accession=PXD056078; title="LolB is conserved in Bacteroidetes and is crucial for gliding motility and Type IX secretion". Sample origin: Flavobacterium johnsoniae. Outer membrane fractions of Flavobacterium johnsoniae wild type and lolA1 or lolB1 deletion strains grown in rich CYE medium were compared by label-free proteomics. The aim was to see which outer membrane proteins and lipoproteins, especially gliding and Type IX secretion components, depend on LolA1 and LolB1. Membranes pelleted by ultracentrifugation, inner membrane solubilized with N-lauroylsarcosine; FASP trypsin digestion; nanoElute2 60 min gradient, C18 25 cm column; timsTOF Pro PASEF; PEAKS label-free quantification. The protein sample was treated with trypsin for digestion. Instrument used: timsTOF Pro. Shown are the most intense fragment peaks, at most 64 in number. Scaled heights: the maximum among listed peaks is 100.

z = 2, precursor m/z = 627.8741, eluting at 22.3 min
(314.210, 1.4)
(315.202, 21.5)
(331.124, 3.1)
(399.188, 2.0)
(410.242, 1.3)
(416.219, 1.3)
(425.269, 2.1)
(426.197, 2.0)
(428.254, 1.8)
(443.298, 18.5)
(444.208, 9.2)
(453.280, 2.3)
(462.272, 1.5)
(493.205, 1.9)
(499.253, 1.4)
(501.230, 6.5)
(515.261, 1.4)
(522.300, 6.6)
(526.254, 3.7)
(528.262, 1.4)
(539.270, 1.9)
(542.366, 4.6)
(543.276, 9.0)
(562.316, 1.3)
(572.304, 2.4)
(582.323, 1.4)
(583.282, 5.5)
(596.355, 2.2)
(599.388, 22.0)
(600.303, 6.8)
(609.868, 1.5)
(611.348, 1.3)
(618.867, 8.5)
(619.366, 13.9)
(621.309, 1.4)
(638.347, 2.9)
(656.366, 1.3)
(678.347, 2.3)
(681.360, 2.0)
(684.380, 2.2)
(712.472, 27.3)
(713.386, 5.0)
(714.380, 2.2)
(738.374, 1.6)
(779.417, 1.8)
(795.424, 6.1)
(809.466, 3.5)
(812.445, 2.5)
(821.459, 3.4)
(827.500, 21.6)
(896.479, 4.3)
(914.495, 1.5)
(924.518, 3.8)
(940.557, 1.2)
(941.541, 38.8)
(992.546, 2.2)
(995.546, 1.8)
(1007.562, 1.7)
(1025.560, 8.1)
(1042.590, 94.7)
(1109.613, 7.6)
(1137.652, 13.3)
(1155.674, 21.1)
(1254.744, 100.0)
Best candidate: VLTNDLGVKPAK, likely
Measured neutral mass: 1253.734 Da
Peaks accounted for:
315.20 → y3
443.30 → y4
542.37 → y5
599.39 → y6
712.47 → y7
827.50 → y8
941.54 → y9
1042.59 → y10
1155.67 → y11
314.21 → b3
428.25 → b4
543.28 → b5
656.37 → b6
713.39 → b7
812.45 → b8
940.56 → b9
924.52 → y9-17
1025.56 → y10-17
1137.65 → y11-18
410.24 → b4-18
526.25 → b5-17
638.35 → b6-18
795.42 → b8-17
618.87 → precursor-18^2
619.37 → precursor-17^2
1254.74 → precursor
331.12 → internal TND
444.21 → internal LTND